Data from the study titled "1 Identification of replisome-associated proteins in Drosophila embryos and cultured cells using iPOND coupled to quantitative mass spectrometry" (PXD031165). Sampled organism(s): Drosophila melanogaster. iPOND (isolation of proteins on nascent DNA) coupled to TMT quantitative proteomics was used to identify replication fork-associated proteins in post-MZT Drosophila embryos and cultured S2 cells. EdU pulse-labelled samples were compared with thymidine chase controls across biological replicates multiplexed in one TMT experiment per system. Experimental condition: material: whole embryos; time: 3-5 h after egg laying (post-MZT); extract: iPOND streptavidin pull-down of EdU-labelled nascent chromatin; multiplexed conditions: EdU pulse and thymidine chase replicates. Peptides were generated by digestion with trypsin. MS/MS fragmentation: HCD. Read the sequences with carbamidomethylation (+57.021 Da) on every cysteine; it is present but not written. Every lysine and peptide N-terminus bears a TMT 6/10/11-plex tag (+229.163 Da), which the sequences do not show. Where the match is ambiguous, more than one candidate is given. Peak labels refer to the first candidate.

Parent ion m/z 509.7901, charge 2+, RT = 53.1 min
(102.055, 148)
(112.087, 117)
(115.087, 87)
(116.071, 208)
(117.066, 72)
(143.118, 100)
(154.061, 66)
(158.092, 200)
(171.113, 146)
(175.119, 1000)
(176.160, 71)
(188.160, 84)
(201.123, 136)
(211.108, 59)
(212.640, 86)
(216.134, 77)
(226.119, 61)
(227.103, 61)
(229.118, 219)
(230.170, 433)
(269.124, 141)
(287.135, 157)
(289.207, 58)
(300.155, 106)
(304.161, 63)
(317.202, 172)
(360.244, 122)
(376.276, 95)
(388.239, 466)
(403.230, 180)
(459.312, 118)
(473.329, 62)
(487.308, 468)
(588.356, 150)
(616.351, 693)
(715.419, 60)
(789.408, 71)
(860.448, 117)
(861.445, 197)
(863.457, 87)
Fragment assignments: [(102.055, "Imm-E"), (112.087, "Imm-R-NH3"), (143.118, "int. AV-CO"), (158.092, "y(1)-NH3"), (171.113, "int. AV"), (175.119, "y(1)"), (201.123, "int. VE-CO"), (211.108, "int. VE-H2O"), (229.118, "int. VE"), (230.170, "intact tag"), (287.135, "y(2)-NH3"), (289.207, "a(1)"), (300.155, "int. AVE"), (304.161, "y(2)"), (317.202, "b(1)"), (360.244, "a(2)"), (388.239, "b(2)"), (403.230, "y(3)"), (459.312, "a(3)"), (487.308, "b(3)"), (588.356, "a(4)"), (616.351, "b(4)"), (715.419, "b(5)")]
Candidate: SAVEVER
Probability correct: 99%
Mods: only the fixed ones
Monoisotopic mass: 1017.5658 Da
Precursor error: -0.1 ppm
Intensity explained: 77%
Bond coverage: 6 of 6
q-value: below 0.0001
Protein: Ubiquitin conjugation factor E4 B (Ube4B, Q9VK44)
Neutral mass: 1017.566 Da
Stretches of unproven order: none